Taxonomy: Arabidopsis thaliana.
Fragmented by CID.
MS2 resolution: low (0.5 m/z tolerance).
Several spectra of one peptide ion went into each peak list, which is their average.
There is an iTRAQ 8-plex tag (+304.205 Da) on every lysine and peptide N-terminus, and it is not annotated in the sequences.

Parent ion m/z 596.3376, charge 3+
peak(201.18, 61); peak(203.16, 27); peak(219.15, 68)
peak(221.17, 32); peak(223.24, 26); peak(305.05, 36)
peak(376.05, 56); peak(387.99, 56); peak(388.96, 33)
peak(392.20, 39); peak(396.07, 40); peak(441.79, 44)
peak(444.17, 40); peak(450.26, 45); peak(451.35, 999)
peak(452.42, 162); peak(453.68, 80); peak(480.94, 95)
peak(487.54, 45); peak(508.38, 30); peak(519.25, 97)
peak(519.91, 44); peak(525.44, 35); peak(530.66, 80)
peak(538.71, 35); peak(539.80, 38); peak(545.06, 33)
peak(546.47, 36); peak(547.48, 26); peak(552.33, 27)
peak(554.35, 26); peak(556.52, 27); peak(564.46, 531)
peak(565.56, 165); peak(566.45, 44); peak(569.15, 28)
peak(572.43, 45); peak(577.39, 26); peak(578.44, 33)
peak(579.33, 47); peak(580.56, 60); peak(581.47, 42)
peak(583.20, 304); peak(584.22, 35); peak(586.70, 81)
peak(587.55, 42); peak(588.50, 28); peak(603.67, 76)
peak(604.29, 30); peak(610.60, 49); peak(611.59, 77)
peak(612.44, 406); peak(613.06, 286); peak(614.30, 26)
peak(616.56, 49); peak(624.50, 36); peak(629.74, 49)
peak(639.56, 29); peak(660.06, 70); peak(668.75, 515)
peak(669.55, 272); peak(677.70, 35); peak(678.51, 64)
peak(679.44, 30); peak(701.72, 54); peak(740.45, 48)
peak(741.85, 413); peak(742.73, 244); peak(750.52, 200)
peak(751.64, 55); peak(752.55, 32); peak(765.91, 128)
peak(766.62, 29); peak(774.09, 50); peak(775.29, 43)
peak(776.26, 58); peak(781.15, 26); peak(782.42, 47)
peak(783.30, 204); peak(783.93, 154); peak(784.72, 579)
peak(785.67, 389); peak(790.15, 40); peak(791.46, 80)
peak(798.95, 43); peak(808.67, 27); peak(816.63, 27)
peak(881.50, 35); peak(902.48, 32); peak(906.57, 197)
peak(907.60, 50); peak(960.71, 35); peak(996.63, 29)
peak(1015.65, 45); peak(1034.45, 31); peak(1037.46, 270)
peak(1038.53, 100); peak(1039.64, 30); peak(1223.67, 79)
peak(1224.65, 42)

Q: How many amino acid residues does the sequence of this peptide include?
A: The peptide is 11 residues long.

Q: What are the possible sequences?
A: SSGAAIDMWIK (99%)

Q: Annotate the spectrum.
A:
  392.20 b1
  451.35 y1
  452.42 y1 iso1
  453.68 b7(2+)
  508.38 a3
  519.25 b8(2+)
  564.46 y2
  565.56 y2 iso1
  612.44 b9(2+)
  668.75 b10(2+)
  750.52 y3
  751.64 y3 iso1
  791.46 b6
  881.50 y4
  906.57 b7
  907.60 b7 iso1
  996.63 y5
  1037.46 b8
  1038.53 b8 iso1
  1223.67 b9
  1224.65 b9 iso1

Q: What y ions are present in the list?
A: y1, y2, y3, y4 and y5.

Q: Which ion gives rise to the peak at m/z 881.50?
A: The signal at m/z 881.50 corresponds to y4, namely the last 4 residues (MWIK), charge 1+.

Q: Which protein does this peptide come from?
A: ATP-dependent Clp protease proteolytic subunit-related protein 1, chloroplastic (CLPR1, Q9XJ35), residues 291 to 301.

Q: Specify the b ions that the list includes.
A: b1, b6, b7, b8, b9 and b10.